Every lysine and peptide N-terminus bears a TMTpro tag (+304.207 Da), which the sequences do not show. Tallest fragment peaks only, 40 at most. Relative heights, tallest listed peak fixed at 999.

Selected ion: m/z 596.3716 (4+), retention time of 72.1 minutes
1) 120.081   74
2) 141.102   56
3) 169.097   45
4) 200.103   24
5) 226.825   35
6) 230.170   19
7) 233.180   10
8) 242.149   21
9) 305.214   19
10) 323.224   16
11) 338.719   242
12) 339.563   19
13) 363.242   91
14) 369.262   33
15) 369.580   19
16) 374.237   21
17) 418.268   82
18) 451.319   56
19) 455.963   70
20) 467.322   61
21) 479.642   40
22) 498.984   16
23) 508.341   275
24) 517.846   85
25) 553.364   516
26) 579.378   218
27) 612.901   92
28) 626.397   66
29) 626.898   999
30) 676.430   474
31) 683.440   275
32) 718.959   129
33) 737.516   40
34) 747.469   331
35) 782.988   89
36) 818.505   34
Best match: KPVTAFIAGAAAPAGK 0.99
Chemical formula: C92[13C]21H187N21[15N]6O27
Bond coverage: 13 of 15
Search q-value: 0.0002
Protein match: Succinate--CoA ligase [ADP-forming] subunit alpha (sucD, Q6MGW0)
Residues: 228-243
Organism: Bdellovibrio bacteriovorus
Neutral mass: 2381.457 Da
Peak annotations:
451.319  y1
508.341  y2
579.378  y3
676.430  y4
338.719  y4++
747.469  y5
374.237  y5++
818.505  y6
737.516  b1
369.262  b1++
467.322  b3++
517.846  b4++
553.364  b5++
626.898  b6++
683.440  b7++
718.959  b8++
782.988  b10++
141.102  int(AP-CO)
169.097  int(AP)
200.103  int(AGA)
242.149  int(IAG)
120.081  imm. F
305.214  intact tag

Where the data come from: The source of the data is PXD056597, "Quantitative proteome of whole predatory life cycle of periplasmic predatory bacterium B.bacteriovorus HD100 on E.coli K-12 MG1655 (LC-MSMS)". Sample: Bdellovibrio bacteriovorus HD100. Sample details: strain: HD100 and K-12 MG1655; material: cell pellet; genotype: wild type; medium: Ca/HEPES buffer. Proteolysis: trypsin. Instrument = Orbitrap Fusion Lumos.